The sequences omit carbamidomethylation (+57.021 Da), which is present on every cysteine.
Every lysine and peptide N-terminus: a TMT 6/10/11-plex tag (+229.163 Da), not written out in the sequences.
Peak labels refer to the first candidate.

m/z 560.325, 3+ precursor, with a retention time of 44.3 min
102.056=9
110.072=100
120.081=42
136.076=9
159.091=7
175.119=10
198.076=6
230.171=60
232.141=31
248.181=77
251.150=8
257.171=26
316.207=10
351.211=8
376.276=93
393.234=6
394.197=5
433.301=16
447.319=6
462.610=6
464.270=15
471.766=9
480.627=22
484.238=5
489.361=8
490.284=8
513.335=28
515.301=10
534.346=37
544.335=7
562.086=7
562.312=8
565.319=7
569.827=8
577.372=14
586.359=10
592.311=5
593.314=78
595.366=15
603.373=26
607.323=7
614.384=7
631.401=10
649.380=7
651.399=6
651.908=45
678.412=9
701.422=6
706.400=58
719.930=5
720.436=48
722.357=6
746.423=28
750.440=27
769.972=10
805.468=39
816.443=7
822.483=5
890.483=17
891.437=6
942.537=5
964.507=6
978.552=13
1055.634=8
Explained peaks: 376.276 [y1 +K] | 513.335 [y2 +H] | 257.171 [y2++] | 614.384 [y3 +T] | 701.422 [y4 +S] | 351.211 [y4++] | 816.443 [y5 +D] | 490.284 [b2 +PY] | 603.373 [b3 +L] | 750.440 [b4 +F] | 978.552 [b6 +LD] | 110.072 [imm(H)] | 120.081 [imm(F)] | 136.076 [imm(Y)] | 230.171 [intact tag]
Candidate: PYLFLDSTHK
Chance of being right: 99%
Calculated monoisotopic mass: 1677.9496 Da; Cleavages seen: 8 of 9; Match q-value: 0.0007; Protein: Unconventional myosin-Ib (Myo1b, Q05096); Residues: 903-912; Species: Rattus norvegicus; Stretches of unproven order: P1-Y2

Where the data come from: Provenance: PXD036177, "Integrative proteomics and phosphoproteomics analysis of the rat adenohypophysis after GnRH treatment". Source species: Rattus norvegicus. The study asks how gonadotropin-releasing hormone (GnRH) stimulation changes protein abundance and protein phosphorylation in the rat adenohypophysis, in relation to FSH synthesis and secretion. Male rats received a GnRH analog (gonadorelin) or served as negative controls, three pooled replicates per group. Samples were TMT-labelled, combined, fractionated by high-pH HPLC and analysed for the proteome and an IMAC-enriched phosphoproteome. Recorded for this sample: material: adenohypophysis; multiplexed conditions: negative control and GnRH (gonadorelin) treated. enzyme=trypsin. Data were collected with HCD fragmentation on Q Exactive HF.